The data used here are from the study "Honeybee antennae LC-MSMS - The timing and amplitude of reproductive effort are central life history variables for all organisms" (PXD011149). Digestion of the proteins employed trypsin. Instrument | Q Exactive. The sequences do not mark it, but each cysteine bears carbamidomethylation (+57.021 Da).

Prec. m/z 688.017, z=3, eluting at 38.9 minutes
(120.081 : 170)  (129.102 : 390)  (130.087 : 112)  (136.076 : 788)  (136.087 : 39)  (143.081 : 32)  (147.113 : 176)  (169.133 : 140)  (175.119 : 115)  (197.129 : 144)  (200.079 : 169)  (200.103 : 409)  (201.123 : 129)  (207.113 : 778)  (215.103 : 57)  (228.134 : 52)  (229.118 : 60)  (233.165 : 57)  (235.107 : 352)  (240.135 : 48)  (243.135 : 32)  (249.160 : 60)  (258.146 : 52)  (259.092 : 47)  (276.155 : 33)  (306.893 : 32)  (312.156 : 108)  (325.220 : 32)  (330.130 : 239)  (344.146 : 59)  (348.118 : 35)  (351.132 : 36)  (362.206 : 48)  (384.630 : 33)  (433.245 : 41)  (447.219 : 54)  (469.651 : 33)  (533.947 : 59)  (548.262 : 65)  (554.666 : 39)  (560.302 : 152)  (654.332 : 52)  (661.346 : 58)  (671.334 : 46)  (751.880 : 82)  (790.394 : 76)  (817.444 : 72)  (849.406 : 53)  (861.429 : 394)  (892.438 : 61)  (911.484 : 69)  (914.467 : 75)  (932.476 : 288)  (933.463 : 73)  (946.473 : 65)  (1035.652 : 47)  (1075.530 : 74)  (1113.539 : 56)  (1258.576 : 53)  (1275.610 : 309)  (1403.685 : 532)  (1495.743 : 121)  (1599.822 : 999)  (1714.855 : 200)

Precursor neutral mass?
2061.029 Da, which is the difference m/z − 1.00728 multiplied by 3.

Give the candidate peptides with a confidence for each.
* AYIDPVKAEEEKELGNEK | very high

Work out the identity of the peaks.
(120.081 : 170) [?]  (129.102 : 390) [y1-H2O+]  (130.087 : 112) [y1-NH3+]  (136.076 : 788) [immonium Y]  (136.087 : 39) [?]  (143.081 : 32) [?]  (147.113 : 176) [y1+]  (169.133 : 140) [PV-CO internal]  (175.119 : 115) [?]  (197.129 : 144) [PV internal]  (200.079 : 169) [?]  (200.103 : 409) [?]  (201.123 : 129) [ID-CO internal]  (207.113 : 778) [a2+]  (215.103 : 57) [?]  (228.134 : 52) [?]  (229.118 : 60) [ID internal]  (233.165 : 57) [?]  (235.107 : 352) [b2+]  (240.135 : 48) [?]  (243.135 : 32) [EL internal]  (249.160 : 60) [?]  (258.146 : 52) [y2-H2O+]  (259.092 : 47) [EE internal]  (276.155 : 33) [y2+]  (306.893 : 32) [?]  (312.156 : 108) [DPV internal]  (325.220 : 32) [?]  (330.130 : 239) [AEE internal]  (344.146 : 59) [?]  (348.118 : 35) [?]  (351.132 : 36) [?]  (362.206 : 48) [?]  (384.630 : 33) [?]  (433.245 : 41) [?]  (447.219 : 54) [y4+]  (469.651 : 33) [?]  (533.947 : 59) [?]  (548.262 : 65) [?]  (554.666 : 39) [?]  (560.302 : 152) [y5+]  (654.332 : 52) [?]  (661.346 : 58) [?]  (671.334 : 46) [y6-H2O+]  (751.880 : 82) [b13++]  (790.394 : 76) [?]  (817.444 : 72) [y7+]  (849.406 : 53) [y15-NH3++]  (861.429 : 394) [?]  (892.438 : 61) [?]  (911.484 : 69) [?]  (914.467 : 75) [y16++]  (932.476 : 288) [?]  (933.463 : 73) [?]  (946.473 : 65) [y8+]  (1035.652 : 47) [?]  (1075.530 : 74) [y9+]  (1113.539 : 56) [?]  (1258.576 : 53) [y11-NH3+]  (1275.610 : 309) [y11+]  (1403.685 : 532) [y12+]  (1495.743 : 121) [?]  (1599.822 : 999) [y14+]  (1714.855 : 200) [y15+]

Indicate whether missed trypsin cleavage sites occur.
2 missed, following K7 and K12.

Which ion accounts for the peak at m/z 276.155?
The ion observed at m/z 276.155 is y2+. It represents the last 2 residues (EK), charge 1+.

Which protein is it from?
Stress-induced-phosphoprotein 1 (102656934, A0A7M7GZZ4), residues 352 to 369.

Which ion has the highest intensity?
The ion at m/z 1599.822 is y14+, corresponding to the last 14 residues (PVKAEEEKELGNEK), charge 1+.